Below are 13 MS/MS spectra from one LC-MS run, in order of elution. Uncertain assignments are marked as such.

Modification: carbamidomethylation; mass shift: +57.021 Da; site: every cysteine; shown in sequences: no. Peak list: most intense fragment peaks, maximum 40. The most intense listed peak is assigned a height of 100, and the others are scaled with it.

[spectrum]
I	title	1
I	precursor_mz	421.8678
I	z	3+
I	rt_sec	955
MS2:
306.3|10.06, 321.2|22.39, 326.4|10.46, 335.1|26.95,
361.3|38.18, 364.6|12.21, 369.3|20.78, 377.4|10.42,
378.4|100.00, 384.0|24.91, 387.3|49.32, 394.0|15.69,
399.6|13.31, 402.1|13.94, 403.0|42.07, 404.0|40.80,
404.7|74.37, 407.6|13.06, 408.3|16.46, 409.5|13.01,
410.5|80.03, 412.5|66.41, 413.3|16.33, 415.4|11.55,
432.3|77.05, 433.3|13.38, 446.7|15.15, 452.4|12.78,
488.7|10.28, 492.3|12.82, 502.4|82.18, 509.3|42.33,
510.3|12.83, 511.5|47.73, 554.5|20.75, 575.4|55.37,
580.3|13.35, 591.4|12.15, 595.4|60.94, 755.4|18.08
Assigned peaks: y3 +SVR 361.3; y4 +A 432.3; y5 +Y 595.4; y6 +C 755.4; y6++ 378.4; y7++ +H 446.7; y8++ +E 511.5; y9++ +K 575.4; b4 509.3; b5++ +C 335.1; b7++ +YA 452.4; b4-NH3 492.3; y4 M+1 433.3; b4 M+1 510.3
What it could be:
1. NKEHCYASVR (confidence 0.99)
Mods: only the fixed ones; Chemical formula: C52H82N18O17S; Calculated mass: 1262.5826 Da; Measured neutral mass: 1262.582 Da; Order not shown by the fragments: S8-R10

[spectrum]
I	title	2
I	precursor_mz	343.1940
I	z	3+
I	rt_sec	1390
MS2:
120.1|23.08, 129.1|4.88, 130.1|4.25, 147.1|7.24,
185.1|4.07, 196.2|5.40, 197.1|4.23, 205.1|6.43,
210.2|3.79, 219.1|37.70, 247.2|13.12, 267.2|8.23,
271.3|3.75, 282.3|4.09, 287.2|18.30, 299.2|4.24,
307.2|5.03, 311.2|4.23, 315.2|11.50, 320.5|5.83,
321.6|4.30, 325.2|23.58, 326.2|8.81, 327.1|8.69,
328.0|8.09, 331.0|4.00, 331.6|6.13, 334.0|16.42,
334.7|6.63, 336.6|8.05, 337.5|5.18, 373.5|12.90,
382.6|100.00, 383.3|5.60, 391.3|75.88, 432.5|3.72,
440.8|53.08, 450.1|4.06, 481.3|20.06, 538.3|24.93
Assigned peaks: y1 +K 147.1; y6++ 391.3; y7++ +V 440.8; b2 +FV 247.2; y1-H2O 129.1; y2-NH3 267.2; a2 219.1; immonium F 120.1
What it could be:
1. FVQQQLHK (confidence 0.80)
Measured neutral mass: 1026.560 Da

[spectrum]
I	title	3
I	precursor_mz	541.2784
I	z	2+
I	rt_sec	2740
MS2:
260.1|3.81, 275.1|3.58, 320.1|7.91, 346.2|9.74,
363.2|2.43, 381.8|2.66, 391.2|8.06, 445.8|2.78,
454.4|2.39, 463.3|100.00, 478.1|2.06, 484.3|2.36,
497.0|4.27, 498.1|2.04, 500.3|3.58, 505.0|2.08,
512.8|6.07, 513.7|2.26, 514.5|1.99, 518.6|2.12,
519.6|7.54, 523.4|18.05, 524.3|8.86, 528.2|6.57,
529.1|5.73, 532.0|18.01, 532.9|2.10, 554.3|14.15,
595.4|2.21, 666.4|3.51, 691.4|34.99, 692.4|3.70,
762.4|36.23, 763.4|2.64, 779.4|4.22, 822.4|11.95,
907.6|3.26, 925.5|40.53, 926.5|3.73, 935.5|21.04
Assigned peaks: y2 +LK 260.1; y4 +YM 554.3; y5 +H 691.4; y6 +A 762.4; y6++ 381.8; y7 +Y 925.5; y7++ 463.3; y8++ +V 512.8; b3 +GVY 320.1; b5 +AH 528.2; b7 +YM 822.4; b8 +L 935.5; a4 363.2; a5 500.3; y5++ or b6++ 346.2; b4 or y3 391.2; precursor-H2O++ 532.0; y5 M+1 692.4; y6 M+1 763.4; y7 M+1 926.5
What it could be:
1. GVYAHYMLK (confidence 0.99)
Mods: none; Chemical formula: C51H76N12O12S; Calculated mass: 1080.5426 Da; Measured neutral mass: 1080.542 Da; Order not shown by the fragments: Y6-M7

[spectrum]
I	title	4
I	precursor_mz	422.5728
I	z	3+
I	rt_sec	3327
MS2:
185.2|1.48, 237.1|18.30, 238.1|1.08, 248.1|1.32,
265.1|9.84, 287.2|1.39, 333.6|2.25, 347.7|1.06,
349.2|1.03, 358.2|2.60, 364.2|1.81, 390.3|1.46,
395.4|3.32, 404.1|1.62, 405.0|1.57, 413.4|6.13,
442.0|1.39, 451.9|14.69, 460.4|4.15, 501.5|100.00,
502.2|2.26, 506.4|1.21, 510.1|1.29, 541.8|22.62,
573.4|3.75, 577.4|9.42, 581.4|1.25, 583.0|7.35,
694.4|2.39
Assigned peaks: y7++ 395.4; y8++ +I 451.9; y9++ +V 501.5; y10++ +Y 583.0; b2 +TY 265.1; a2 237.1
What it could be:
1. TYVIMGIANKR (confidence 0.90)
Mods: none; Chemical formula: C56H96N16O15S; Calculated mass: 1264.6962 Da; Measured neutral mass: 1264.697 Da; Order not shown by the fragments: M5-R11

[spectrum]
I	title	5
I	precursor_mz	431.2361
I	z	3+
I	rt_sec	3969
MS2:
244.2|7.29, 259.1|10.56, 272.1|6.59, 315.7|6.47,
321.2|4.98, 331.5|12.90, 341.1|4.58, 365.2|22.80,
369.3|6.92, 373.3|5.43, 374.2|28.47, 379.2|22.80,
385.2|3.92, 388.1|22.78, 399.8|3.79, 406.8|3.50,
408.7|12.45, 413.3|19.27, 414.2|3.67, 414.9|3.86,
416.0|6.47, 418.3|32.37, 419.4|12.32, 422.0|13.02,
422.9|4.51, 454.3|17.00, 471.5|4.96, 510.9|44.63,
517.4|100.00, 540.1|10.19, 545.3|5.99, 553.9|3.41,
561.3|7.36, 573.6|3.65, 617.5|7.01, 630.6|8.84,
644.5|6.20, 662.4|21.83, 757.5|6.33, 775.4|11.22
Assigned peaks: y4 418.3; y5 +V 517.4; y6 +I 630.6; b5 561.3; b6 +T 662.4; b7 +I 775.4; b7++ 388.1; b11++ 573.6; b7-H2O 757.5; b7-H2O++ 379.2; y3 or b6++ 331.5; y4 M+1 419.4
What it could be:
1. AKDMDTIVSLAK (confidence 0.99)
Mods: none; Chemical formula: C55H98N14O19S; Calculated mass: 1290.6853 Da; Measured neutral mass: 1290.686 Da; Order not shown by the fragments: A1-D5, S9-A11

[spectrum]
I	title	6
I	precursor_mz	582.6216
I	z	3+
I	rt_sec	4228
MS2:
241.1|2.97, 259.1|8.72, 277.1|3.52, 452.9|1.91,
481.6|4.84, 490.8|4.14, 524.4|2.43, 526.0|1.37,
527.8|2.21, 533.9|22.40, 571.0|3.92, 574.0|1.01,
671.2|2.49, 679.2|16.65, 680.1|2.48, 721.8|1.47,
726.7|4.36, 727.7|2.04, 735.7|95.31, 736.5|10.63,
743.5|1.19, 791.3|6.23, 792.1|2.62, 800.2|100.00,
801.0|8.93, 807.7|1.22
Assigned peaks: y2 +EE 277.1; b12++ 735.7; b12+++ 490.8; b13++ +E 800.2; b13+++ 533.9; y2-H2O 259.1
What it could be:
1. KDKEGVFHTQWIEE (confidence 0.60)
Measured neutral mass: 1744.843 Da

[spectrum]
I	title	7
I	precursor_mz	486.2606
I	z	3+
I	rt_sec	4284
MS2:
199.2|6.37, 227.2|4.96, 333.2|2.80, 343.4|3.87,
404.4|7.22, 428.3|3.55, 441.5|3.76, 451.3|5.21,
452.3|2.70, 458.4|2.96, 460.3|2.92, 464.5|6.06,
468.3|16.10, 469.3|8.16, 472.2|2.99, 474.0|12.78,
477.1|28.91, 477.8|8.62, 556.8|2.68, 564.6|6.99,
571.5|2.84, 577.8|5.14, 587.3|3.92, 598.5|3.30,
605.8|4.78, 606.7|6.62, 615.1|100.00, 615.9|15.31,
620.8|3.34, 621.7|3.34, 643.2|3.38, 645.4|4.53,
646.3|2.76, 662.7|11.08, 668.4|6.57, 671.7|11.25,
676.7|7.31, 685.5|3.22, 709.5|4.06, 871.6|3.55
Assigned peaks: y11++ 615.1; b8++ 428.3; b10++ +LW 577.8; y4-NH3 472.2; y9-H2O++ 477.8; b4-NH3 468.3
What it could be:
1. RAQEIDAALWGAR (confidence 0.70)
Measured neutral mass: 1455.760 Da

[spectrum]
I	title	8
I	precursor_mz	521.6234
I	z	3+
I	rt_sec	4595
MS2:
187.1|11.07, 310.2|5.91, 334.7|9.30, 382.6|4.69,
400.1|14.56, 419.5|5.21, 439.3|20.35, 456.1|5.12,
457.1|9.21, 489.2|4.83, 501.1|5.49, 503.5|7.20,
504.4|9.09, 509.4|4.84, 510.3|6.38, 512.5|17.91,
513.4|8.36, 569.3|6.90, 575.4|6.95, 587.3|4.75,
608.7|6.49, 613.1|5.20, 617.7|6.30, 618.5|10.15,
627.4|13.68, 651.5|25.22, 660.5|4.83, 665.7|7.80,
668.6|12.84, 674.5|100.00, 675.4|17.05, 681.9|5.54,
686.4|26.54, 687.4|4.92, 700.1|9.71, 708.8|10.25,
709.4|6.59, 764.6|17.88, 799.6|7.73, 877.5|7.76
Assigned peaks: y2 +YK 310.2; y5 +NNL 651.5; y6 +L 764.6; y7 +I 877.5; y7++ 439.3; y8++ +V 489.2; y12++ 660.5; b6 587.3; b7 +V 686.4; b8 +I 799.6; b9++ +L 457.1; b12++ +NNL 627.4; b7-H2O++ 334.7; b12-H2O++ 618.5; b13-H2O++ 700.1; b7 M+1 687.4
What it could be:
1. KDANASVILNNLYK (confidence 0.99)
Mods: none; Chemical formula: C69H115N19O22; Calculated mass: 1561.8464 Da; Measured neutral mass: 1561.848 Da; Order not shown by the fragments: K1-D2, A3-S6, N10-L12, Y13-K14

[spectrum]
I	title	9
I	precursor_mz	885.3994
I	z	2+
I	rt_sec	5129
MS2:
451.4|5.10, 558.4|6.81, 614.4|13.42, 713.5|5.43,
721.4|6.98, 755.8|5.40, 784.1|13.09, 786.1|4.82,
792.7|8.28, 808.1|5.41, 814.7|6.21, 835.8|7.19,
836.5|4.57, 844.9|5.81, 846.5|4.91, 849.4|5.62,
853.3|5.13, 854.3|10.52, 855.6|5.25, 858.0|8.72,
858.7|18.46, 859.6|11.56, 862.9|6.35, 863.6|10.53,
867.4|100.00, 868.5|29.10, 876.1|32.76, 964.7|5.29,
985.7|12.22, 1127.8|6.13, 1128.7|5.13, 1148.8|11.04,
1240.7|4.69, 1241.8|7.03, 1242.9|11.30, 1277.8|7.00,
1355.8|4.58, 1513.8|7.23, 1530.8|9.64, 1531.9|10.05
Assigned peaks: y3 +IYR 451.4; y4 +Y 614.4; y5 +V 713.5; y6 +T 814.7; y8 +GN 985.7; y9 +Y 1148.8; y10 +E 1277.8; precursor-H2O++ 876.1
What it could be:
1. EYAEEYGNTVYIYR (confidence 0.90)
Mods: none; Chemical formula: C81H112N18O27; Calculated mass: 1768.7944 Da; Measured neutral mass: 1768.784 Da; Order not shown by the fragments: E1-E4, G7-N8, I12-R14

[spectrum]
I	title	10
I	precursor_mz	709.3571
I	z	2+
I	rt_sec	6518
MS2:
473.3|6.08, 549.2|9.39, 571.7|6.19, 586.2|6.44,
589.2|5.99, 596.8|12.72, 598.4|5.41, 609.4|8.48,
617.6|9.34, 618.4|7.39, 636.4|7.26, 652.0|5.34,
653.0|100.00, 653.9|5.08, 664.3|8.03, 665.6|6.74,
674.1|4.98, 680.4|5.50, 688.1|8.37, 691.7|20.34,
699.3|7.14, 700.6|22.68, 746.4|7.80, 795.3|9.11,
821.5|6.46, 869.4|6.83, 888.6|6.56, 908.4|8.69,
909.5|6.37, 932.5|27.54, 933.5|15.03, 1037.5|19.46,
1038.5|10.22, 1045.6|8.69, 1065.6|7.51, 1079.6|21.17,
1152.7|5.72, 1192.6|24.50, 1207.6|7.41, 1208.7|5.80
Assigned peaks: y4 549.2; y5 +D 664.3; y6 +M 795.3; y7 +L 908.4; y8 +E 1037.5; y10 +GI 1207.6; y11++ +P 653.0; b8 869.4; precursor-H2O++ 700.6; y7 M+1 909.5; y8 M+1 1038.5; y10 M+1 1208.7
What it could be:
1. IPGIELMDECLK (confidence 0.99)
Mods: only the fixed ones; Chemical formula: C61H104N14O20S2; Calculated mass: 1416.6993 Da; Measured neutral mass: 1416.700 Da; Order not shown by the fragments: G3-I4, E9-K12

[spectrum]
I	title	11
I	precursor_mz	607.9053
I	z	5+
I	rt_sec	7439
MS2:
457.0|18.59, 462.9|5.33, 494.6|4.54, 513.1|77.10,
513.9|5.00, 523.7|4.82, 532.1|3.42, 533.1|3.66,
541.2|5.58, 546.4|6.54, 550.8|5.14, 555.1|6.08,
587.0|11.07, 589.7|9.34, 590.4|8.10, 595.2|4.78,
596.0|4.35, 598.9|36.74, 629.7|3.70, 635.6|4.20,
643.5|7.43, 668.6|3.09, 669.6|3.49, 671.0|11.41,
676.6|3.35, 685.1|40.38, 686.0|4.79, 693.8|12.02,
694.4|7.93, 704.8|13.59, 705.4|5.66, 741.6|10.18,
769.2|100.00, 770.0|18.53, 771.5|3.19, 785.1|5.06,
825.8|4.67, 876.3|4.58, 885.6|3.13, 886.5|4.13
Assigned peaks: y12++ 671.0; y14++ +PV 769.2; y14+++ 513.1; b5 546.4; b10++ 587.0; b12++ +IT 693.8; b13-H2O++ 741.6
What it could be:
1. M(ox)VEGLM(ox)HDLNITIPVAIHLDHGSSFEK (confidence 0.80)
Measured neutral mass: 3034.490 Da

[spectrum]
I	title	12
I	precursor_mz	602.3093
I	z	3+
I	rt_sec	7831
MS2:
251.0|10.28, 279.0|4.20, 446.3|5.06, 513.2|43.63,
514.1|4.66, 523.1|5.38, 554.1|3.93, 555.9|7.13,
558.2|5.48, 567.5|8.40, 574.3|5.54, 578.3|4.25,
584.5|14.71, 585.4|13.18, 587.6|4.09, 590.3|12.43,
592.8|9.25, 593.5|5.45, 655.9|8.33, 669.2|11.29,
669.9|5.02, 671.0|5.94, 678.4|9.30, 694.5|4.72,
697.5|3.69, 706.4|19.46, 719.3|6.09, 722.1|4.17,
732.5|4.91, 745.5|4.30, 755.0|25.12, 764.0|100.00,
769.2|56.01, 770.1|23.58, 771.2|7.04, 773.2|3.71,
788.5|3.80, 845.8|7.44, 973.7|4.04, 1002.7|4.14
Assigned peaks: y6 732.5; y8 +QL 973.7; y9++ +H 555.9; y11++ +TV 655.9; y12++ +T 706.4; y13++ +D 764.0; b2 +DY 279.0; y13-H2O++ 755.0; b5-H2O 578.3; a2 251.0
What it could be:
1. DYDTTVHQLFPDLIK (confidence 0.99)
Mods: none; Chemical formula: C83H125N19O26; Calculated mass: 1803.9043 Da; Measured neutral mass: 1803.906 Da; Order not shown by the fragments: D1-Y2, T5-V6, Q8-L9, F10-K15

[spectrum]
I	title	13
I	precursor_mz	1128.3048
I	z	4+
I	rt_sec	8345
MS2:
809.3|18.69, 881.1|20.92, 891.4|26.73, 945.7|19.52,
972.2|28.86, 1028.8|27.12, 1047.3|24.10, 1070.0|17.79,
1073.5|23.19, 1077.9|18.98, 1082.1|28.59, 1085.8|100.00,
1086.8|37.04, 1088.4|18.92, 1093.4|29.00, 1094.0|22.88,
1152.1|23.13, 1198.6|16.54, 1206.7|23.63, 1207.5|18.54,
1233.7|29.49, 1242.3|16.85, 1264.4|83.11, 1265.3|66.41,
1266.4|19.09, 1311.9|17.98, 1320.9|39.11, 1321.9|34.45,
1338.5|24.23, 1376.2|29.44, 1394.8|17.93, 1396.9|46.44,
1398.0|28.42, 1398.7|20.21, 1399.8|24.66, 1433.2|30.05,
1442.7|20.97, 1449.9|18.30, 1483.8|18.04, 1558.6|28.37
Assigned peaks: y16++ 972.2; y17++ +I 1028.8; y18++ +N 1085.8; y20++ +EL 1206.7; y21++ +D 1264.4; y22++ +I 1320.9; y22+++ 881.1; y24++ +EE 1449.9; y27+++ +YSE 1093.4; b12 1233.7; b13 +Y 1396.9; b14 +S 1483.8; y22-H2O++ 1311.9; b13 M+1 1398.0
What it could be:
1. SVQALANHAIDLYSEEEIDELNIYYSHYVSVLENKPTSR (confidence 0.90)
Mods: none; Chemical formula: C200H305N51O68; Calculated mass: 4509.1976 Da; Measured neutral mass: 4509.190 Da; Order not shown by the fragments: S1-L12, E20-L21, Y24-R39

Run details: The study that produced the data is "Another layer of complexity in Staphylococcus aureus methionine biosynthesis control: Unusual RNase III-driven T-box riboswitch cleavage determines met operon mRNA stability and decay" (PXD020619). organism=Staphylococcus aureus subsp. aureus str. Newman. The peptides come from proteins digested with trypsin. The fragments were produced by CID. Fragment m/z values are accurate only to about 0.5.